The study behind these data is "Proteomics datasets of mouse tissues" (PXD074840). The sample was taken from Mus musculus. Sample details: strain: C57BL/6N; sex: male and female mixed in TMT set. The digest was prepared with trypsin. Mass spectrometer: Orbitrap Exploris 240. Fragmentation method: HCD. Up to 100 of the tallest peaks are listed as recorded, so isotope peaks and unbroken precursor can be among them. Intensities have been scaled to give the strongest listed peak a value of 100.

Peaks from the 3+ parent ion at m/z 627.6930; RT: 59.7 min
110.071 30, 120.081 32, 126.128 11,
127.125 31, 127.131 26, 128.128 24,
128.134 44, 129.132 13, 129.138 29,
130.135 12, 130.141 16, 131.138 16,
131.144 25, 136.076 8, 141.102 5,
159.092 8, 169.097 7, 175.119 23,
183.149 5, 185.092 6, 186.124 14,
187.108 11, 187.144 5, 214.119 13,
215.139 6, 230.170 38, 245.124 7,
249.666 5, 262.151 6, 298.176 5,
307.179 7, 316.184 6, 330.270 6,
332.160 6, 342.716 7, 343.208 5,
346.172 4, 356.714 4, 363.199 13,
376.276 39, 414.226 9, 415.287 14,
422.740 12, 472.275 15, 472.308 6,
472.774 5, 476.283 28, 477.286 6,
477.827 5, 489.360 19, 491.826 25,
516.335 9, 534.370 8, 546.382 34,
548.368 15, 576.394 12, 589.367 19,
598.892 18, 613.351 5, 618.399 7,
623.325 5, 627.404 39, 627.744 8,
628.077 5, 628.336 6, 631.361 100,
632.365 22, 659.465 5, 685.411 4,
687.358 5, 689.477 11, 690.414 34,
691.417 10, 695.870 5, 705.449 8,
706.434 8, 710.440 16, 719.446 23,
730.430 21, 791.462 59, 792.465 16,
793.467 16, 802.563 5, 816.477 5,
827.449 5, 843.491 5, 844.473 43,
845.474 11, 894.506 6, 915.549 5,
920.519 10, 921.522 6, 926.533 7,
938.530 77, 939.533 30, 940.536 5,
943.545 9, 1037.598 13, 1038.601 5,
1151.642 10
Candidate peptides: {"K[TMT6plex]GTDVNVFTTILTSR": "95%"}
Share of listed intensity explained: 70% | Protein's organism: Mus musculus | Observed mass: 1880.057 Da
Interpreted peaks:
ion	m/z
y1	175.12
y2	262.15
y3	363.20
y4	476.28
y5	589.37
y6	690.41
y7	791.46
y8	938.53
y9	1037.60
y10	1151.64
b2	415.29
b3	516.34
b4	631.36
b4(2+)	316.18
b5	730.43
b6	844.47
b6(2+)	422.74
b7	943.55
b7(2+)	472.28
y2-NH3	245.12
y3-NH3	346.17
y8-H2O	920.52
b3-H2O(2+)	249.67
b4-H2O	613.35
b4-H2O(2+)	307.18
b5-H2O(2+)	356.71
b6-NH3	827.45
b6-NH3(2+)	414.23
a1	330.27
a6	816.48
a7	915.55
internal VN-CO	186.12
internal TI-CO	187.14
internal VN	214.12
internal TI	215.14
immonium F	120.08
tag ion	230.17
reporter ion	126.13
reporter ion	127.13
reporter ion	127.13
reporter ion	128.13
reporter ion	128.13
reporter ion	129.13
reporter ion	129.14
reporter ion	130.14
reporter ion	130.14
reporter ion	131.14
reporter ion	131.14
b7(2+)+i	472.77
y4+i	477.29
b4+i	632.37
y6+i	691.42
y7+i	792.47
y7+2i	793.47
b6+i	845.47
y8-H2O+i	921.52
y8+i	939.53
y8+2i	940.54
y9+i	1038.60